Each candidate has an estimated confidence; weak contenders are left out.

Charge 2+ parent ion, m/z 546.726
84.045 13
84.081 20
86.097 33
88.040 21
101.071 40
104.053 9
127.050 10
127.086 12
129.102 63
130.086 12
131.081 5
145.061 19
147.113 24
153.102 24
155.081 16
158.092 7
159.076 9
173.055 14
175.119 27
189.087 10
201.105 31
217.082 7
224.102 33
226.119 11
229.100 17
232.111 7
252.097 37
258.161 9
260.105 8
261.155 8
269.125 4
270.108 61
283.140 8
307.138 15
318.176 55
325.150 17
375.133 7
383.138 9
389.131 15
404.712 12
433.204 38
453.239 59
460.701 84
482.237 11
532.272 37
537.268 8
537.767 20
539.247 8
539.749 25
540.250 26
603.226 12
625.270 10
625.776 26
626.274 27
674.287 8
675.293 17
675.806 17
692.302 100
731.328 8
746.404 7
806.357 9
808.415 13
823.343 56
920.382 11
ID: DGPMC[Carbamidomethyl]VDGNK
Confidence: near certain, 99%
Elemental formula: C42H69N13O17S2
Taxon: Toxoplasma gondii
Fragment assignments: immonium K-NH3 = 84.081; a1 = 88.040; immonium M = 104.053; internal-GP-CO = 127.086; y1-H2O = 129.102; y1-NH3 = 130.086; a2 = 145.061; y1 = 147.113; internal-GP = 155.081; b2 = 173.055; internal-PM-CO = 201.105; internal-PM = 229.100; internal-C[Carbamidomethyl]V-CO = 232.111; b3-H2O = 252.097; internal-C[Carbamidomethyl]V = 260.105; y2 = 261.155; b3 = 270.108; y3 = 318.176; internal-C[Carbamidomethyl]VD = 375.133; b4-H2O = 383.138; internal-PMC[Carbamidomethyl] = 389.131; y4 = 433.204; y8++ = 460.701; y5 = 532.272; internal-PMC[Carbamidomethyl]VD = 603.226; y6-H2O = 674.287; y6 = 692.302; y7 = 823.343

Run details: The biological source of the sample is Toxoplasma gondii GT1. Digestion enzyme: trypsin. Instrument | Q Exactive Plus.